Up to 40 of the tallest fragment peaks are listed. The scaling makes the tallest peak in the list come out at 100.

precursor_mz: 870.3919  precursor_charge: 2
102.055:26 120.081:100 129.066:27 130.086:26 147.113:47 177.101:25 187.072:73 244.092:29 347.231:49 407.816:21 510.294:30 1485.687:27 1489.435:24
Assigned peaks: [(102.06, "imm. E"), (120.08, "imm. F"), (129.07, "b2"), (130.09, "y1-17"), (147.11, "y1"), (187.07, "internal-GE"), (244.09, "internal-GEG"), (347.23, "y3"), (510.29, "y4")]
Proposed sequence: AGEGSGFGTMGMFYTVK
ID confidence: probable
Mods: none; Chemical formula: C77H114N18O24S2; Calculated mass: 1738.7695 Da; Precursor mass error: -0.1 ppm; Backbone bonds with an ion: 4 of 16; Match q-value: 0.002; Protein: Heme-binding protein (JK351_12795, A0A8T5CGM3); Position in protein: 404-420; Organism: Haloferax volcanii; Observed mass: 1738.769 Da

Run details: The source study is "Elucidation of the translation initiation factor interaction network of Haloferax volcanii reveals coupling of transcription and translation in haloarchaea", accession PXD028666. Biological source: Haloferax volcanii. The study maps the protein-protein interaction network of archaeal translation initiation factors and RNA polymerase subunits in Haloferax volcanii. N-terminally His6-tagged baits were overproduced in deletion or wild-type strains, affinity isolated under high salt, and co-isolated proteins identified by LC-MS/MS, with DHFR-overproducing and empty-vector strains as negative controls, in three biological replicates. Experimental condition: material: cytoplasmic extract, nickel affinity eluate; extract: His6-tag co-affinity isolation, tryptic digest. Proteolysis was carried out with trypsin. Mass spectrometer LTQ Orbitrap Velos, fragmentation HCD.